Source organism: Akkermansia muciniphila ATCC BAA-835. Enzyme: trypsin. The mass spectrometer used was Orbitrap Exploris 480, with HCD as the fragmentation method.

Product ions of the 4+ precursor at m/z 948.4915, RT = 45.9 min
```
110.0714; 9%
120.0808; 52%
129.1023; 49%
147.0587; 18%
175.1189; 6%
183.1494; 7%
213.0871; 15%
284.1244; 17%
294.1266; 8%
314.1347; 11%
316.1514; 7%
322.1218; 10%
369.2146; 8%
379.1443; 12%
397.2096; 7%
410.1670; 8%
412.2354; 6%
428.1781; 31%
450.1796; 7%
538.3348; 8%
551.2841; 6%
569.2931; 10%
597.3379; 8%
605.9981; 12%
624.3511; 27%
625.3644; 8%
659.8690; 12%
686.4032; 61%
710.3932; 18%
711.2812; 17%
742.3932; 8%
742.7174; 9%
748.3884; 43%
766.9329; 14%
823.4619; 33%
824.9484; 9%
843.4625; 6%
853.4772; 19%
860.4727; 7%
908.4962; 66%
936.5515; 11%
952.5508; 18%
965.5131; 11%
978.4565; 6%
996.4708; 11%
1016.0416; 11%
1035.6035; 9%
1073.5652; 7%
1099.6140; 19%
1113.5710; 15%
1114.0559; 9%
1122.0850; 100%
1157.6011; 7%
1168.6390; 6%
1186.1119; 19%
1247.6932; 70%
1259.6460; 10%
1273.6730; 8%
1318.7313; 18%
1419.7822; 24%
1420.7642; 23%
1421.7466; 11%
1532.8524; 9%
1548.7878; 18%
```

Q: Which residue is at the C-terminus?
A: Arginine [R].

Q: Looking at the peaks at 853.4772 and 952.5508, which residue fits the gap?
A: Gap of 99.0736 observed, consistent with residue mass 99.0684 for valine (V).

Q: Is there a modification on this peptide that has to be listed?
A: Yes, the peptide is modified: propionamide on C12.

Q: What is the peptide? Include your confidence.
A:
1. GAKPIASLDVFC[+71.0371]FGAPDTNPADITAPDVIHPLGIMR	0.90

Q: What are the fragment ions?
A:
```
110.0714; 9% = immonium H
120.0808; 52% = b3-H2O++
129.1023; 49% = ?
147.0587; 18% = ?
175.1189; 6% = y1
183.1494; 7% = ?
213.0871; 15% = PD internal
284.1244; 17% = APD internal
294.1266; 8% = FC[+71.0371]-CO internal
314.1347; 11% = PDT internal
316.1514; 7% = SLD internal
322.1218; 10% = FC[+71.0371] internal
369.2146; 8% = PIAS internal
379.1443; 12% = C[+71.0371]FG internal
397.2096; 7% = PADI internal
410.1670; 8% = ?
412.2354; 6% = y7++
428.1781; 31% = PDTN internal
450.1796; 7% = C[+71.0371]FGA internal
538.3348; 8% = b6
551.2841; 6% = ?
569.2931; 10% = PADITA internal
597.3379; 8% = ?
605.9981; 12% = y17+++
624.3511; 27% = y11++
625.3644; 8% = b7
659.8690; 12% = y12++
686.4032; 61% = y6
710.3932; 18% = y13++
711.2812; 17% = ?
742.3932; 8% = ?
742.7174; 9% = ?
748.3884; 43% = y21+++
766.9329; 14% = y14++
823.4619; 33% = y7
824.9484; 9% = ?
843.4625; 6% = ?
853.4772; 19% = b9
860.4727; 7% = ?
908.4962; 66% = y17++
936.5515; 11% = y8
952.5508; 18% = b10
965.5131; 11% = y18++
978.4565; 6% = ?
996.4708; 11% = ?
1016.0416; 11% = y19++
1035.6035; 9% = y9
1073.5652; 7% = y20++
1099.6140; 19% = b11
1113.5710; 15% = y21-NH3++
1114.0559; 9% = ?
1122.0850; 100% = y21++
1157.6011; 7% = y22++
1168.6390; 6% = ?
1186.1119; 19% = y23++
1247.6932; 70% = y11
1259.6460; 10% = y24++
1273.6730; 8% = b12
1318.7313; 18% = y12
1419.7822; 24% = y13
1420.7642; 23% = ?
1421.7466; 11% = ?
1532.8524; 9% = y14
1548.7878; 18% = b15
```

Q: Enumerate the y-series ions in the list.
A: y1, y6, y7, y8, y9, y11, y12, y13, y14, y17, y18, y19, y20, y21, y22, y23 and y24.

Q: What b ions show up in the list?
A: b6, b7, b9, b10, b11, b12 and b15.

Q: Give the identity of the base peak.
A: That peak, m/z 1122.0850, is y21++: the last 21 residues (PDTNPADITAPDVIHPLGIMR), charge 2+.